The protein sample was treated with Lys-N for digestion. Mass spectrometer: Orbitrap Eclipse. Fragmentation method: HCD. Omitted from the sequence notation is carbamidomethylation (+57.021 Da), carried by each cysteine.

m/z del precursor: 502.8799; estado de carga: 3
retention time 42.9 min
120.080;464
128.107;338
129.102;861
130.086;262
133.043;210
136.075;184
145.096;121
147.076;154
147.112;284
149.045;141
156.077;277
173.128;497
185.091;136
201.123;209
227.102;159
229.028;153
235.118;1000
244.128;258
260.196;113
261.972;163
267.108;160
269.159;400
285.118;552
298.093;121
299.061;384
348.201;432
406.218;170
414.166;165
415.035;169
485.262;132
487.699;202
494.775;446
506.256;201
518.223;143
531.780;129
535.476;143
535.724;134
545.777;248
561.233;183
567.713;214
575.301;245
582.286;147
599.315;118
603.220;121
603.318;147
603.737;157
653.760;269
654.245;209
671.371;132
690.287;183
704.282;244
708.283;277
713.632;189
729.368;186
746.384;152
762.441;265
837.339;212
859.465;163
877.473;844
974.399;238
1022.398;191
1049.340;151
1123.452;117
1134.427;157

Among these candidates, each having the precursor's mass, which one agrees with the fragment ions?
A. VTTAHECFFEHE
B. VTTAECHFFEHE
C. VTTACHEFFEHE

C fits best. Per candidate, the matched b and y ions number 8 for A, 8 for B and 11 for C.

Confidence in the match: near certain
Identified fragments: 285.118 [y2] | 414.166 [y3] | 561.233 [y4] | 837.339 [y6] | 974.399 [y7] | 487.699 [y7(2+)] | 1134.427 [y8] | 567.713 [y8(2+)] | 653.760 [y10(2+)] | 704.282 [y11(2+)] | 201.123 [b2] | 267.108 [y2-18] | 690.287 [y5-18] | 173.128 [a2] | 120.080 [imm F] | 133.043 [imm C(cam)]